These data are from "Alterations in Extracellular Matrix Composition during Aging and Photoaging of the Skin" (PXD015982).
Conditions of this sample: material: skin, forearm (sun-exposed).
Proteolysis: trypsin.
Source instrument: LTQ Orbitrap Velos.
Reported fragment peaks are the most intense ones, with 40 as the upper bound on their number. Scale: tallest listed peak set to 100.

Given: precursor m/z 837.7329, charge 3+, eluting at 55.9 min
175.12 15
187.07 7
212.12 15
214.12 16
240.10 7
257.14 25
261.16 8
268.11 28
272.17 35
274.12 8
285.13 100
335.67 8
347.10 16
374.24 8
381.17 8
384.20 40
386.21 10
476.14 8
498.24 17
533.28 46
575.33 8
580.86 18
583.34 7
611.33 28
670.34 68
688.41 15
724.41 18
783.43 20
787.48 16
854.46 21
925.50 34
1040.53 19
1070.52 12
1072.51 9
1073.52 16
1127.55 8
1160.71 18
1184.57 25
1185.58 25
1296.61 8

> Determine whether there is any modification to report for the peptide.
Yes, this peptide has carbamidomethylation on C7.

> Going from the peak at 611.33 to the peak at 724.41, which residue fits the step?
The residue mass of leucine or isoleucine (L/I) is 113.08, which matches the gap of 113.08.

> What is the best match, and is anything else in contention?
FHVNLLC[+57.0215]GEEQGSDAALHFNPR (confidence 0.99)

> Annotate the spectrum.
y1 = 175.12, int. GE = 187.07, int. VN = 214.12, a2 = 257.14, y2 = 272.17, b2 = 285.13, y5^2+ = 335.67, int. C[+57.0215]GE = 347.10, b3 = 384.20, y3 = 386.21, int. C[+57.0215]GEE = 476.14, b4 = 498.24, y4 = 533.28, a5 = 583.34, b5 = 611.33, y5 = 670.34, b6 = 724.41, y6 = 783.43, y7 = 854.46, y8 = 925.50, y9 = 1040.53, b9 = 1070.52, y10 = 1127.55, y11 = 1184.57, y11 isotope = 1185.58

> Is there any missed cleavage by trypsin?
None present.

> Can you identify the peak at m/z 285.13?
Ion b2 is the peak at m/z 285.13: the first 2 residues (FH), charge 1+.

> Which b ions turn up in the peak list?
b2, b3, b4, b5, b6 and b9.

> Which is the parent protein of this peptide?
Galectin-7 (LGALS7, P47929), residues 33 to 54.